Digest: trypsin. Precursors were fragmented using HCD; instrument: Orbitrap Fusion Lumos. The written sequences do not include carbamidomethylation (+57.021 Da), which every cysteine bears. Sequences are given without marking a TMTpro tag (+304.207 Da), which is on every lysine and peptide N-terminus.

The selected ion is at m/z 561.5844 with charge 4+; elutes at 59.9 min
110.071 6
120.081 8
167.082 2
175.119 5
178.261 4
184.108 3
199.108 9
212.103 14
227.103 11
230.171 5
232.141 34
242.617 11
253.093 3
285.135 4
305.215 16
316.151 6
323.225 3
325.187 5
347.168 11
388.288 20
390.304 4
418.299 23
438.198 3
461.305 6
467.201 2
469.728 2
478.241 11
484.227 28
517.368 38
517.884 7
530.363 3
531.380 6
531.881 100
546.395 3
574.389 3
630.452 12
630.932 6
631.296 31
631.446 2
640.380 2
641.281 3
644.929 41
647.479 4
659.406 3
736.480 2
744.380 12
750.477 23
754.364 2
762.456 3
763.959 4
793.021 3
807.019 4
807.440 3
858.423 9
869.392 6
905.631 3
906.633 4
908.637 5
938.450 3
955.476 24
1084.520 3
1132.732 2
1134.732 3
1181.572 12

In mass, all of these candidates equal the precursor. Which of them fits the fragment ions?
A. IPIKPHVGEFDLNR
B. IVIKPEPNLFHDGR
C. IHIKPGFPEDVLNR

Candidate B: IVIKPEPNLFHDGR.

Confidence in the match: almost certain
What each peak is: b4^2 = 531.881, b6^2 = 644.929, b2 = 517.368, y2 = 232.141, y5 = 631.296, y4 = 484.227, y8 = 955.476, b1 = 418.299, b8^2 = 750.477, tag ion = 305.215, internal PN = 212.103, y10 = 1181.572, y6 = 744.380, b3 = 630.452, y4^2 = 242.617, y8^2 = 478.241, internal PE = 227.103, y3 = 347.168, internal PE-CO = 199.108, y7 = 858.423, immonium F = 120.081, immonium H = 110.071, y5^2 = 316.151, internal PNL = 325.187, y1 = 175.119, a1 = 390.304, internal FH = 285.135, b9^2 = 807.019, y8-NH3 = 938.450, internal IK = 546.395, y11^2 = 807.440, y9 = 1084.520, internal PN-CO = 184.108, internal PEPN = 438.198, internal HD = 253.093, internal KPE = 659.406, internal KP = 530.363, y4-NH3 = 467.201, y8-NH3^2 = 469.728